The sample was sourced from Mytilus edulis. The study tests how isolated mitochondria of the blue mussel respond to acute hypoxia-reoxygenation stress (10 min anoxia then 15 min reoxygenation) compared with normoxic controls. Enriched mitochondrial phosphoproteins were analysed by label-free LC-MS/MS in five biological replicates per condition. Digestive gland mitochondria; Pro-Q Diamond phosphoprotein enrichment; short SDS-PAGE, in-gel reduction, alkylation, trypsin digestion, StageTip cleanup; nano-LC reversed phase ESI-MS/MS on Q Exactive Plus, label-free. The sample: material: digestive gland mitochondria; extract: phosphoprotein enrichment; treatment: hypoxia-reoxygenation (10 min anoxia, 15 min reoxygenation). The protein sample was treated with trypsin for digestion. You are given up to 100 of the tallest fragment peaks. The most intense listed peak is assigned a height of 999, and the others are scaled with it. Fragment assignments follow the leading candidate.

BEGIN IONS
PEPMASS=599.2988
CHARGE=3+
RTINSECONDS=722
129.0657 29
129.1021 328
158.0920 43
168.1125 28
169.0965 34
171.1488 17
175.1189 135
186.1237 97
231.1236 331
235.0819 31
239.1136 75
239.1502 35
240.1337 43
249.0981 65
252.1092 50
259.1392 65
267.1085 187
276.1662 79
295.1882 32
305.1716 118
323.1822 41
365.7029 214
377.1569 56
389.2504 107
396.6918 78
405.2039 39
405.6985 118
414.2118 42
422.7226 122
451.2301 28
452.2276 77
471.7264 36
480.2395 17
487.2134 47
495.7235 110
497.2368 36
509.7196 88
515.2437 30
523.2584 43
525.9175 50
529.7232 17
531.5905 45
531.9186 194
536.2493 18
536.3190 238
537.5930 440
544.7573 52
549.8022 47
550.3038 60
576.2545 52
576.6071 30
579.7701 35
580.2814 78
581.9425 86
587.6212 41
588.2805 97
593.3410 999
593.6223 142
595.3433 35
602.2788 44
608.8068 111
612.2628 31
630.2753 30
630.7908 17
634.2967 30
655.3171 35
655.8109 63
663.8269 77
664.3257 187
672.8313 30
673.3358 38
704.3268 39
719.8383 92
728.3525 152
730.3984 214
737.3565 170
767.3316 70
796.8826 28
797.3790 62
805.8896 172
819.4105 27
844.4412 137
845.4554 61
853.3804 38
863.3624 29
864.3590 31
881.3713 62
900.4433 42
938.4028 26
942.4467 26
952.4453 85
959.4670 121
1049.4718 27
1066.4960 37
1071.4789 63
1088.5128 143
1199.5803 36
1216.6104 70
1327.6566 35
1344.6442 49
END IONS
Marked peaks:
175.12: y1 +R
276.17: y2 +T
389.25: y3 +I
536.32: y4 +F
593.34: y5 +G
730.40: y6 +H
365.70: y6++
844.44: y7 +N
422.72: y7++
959.47: y8 +D
480.24: y8++
1088.51: y9 +E
544.76: y9++
1216.61: y10 +K
608.81: y10++
672.83: y11++ +Q
737.36: y12++ +E
805.89: y13++ +H
537.59: y13+++
186.12: b2 +GK
323.18: b3 +H
452.23: b4 +E
580.28: b5 +Q
952.45: b8 +KED
1066.50: b9 +N
602.28: b10++ +H
630.79: b11++ +G
704.33: b12++ +F
158.09: y1-NH3
259.14: y2-NH3
414.21: y7-NH3++
942.45: y8-NH3
471.73: y8-NH3++
1071.48: y9-NH3
536.25: y9-NH3++
1199.58: y10-NH3
663.83: y11-H2O++
664.33: y11-NH3++
728.35: y12-H2O++
796.88: y13-H2O++
797.38: y13-NH3++
168.11: b2-H2O
169.10: b2-NH3
305.17: b3-H2O
819.41: b7-H2O
1049.47: b9-NH3
295.19: a3
593.62: precursor-NH3+++
239.11: internal HE-CO
249.10: internal HE-H2O
252.11: internal NH
267.11: internal HE
487.21: internal KEDN
515.24: internal EQKE
523.26: internal KHEQ
673.34: y11++ 13C
Rank 1: GKHEQKEDNHGFITR 0.99
Elemental formula: C76H118N26O25 | Calculated monoisotopic mass: 1794.8761 Da | Backbone bonds with an ion: 13 of 14 | From protein: CRYAB (MEDL_63267, A0A8S3VBZ7) | Protein positions: 126-140 | Order not fixed by the main ion series: G1-K2